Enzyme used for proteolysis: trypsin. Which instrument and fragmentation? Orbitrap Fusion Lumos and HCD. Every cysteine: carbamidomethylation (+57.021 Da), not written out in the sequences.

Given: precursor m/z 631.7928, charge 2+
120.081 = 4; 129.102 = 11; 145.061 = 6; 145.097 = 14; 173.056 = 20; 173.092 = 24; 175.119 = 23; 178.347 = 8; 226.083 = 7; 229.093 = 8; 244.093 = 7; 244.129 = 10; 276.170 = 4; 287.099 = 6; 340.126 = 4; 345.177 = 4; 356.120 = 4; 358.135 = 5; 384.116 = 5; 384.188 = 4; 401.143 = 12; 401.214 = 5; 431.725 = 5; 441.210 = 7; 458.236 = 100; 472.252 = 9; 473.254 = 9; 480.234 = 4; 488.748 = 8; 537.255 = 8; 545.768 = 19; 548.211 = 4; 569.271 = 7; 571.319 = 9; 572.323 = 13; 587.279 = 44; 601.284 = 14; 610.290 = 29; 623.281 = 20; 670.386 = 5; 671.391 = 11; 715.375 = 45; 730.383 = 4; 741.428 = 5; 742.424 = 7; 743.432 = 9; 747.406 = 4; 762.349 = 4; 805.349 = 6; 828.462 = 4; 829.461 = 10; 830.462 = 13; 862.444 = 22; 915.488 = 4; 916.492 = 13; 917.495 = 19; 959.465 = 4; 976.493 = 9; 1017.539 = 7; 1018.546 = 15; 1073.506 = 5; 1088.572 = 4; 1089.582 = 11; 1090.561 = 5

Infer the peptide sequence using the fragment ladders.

The neutral mass calculated from the precursor m/z 631.7928 and charge 2+ is 1261.571 Da.

For the y series, read from the C-terminus and start from water plus a proton (19.018):
y1 175.119: +156.101 = R
y? 458.236: +283.117 = perhaps P + W (order unknown)
y? 587.279: +129.043 = E
y? 715.375: +128.096 = K
y? 862.444: +147.069 = F
y? 976.493: +114.049 = N
Spacing between the final y ion and MH+: 286.09 = a gap, not read here

The b series is read from the N-terminus and starts from a proton (1.007):
b? 173.056: +172.049 = perhaps D + G (order unknown)
b? 287.099: +114.043 = N
b? 401.143: +114.044 = N
b? 548.211: +147.068 = F
b? 805.349: +257.138 = perhaps E + K, or R + T (order unknown)

Together the steps give [172.049]NNFKE[283.117]R, with each open stretch written as its mass.

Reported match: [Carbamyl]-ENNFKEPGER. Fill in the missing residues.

The gap of 172.049 is [Carbamyl]-E, calculated 172.048.
The gap of 283.117 is PGE, calculated 283.117.
Peptide mass: 1261.569 Da (calculated).

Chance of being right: 90%
Ions assigned:
ion	m/z
y1	175.119
y4	458.236
y5	587.279
y6	715.375
y7	862.444
y7²⁺	431.725
y8	976.493
y8²⁺	488.748
y9²⁺	545.768
b1	173.056
b2	287.099
b3	401.143
b4	548.211
b6	805.349
y4-NH3	441.210
y5-H2O	569.271
y8-NH3	959.465
y8-NH3²⁺	480.234
y9-NH3	1073.506
y9-NH3²⁺	537.255
b3-NH3	384.116
a1	145.061
precursor-NH3²⁺	623.281
internal-NN	229.093
internal-FK	276.170
imm. F	120.081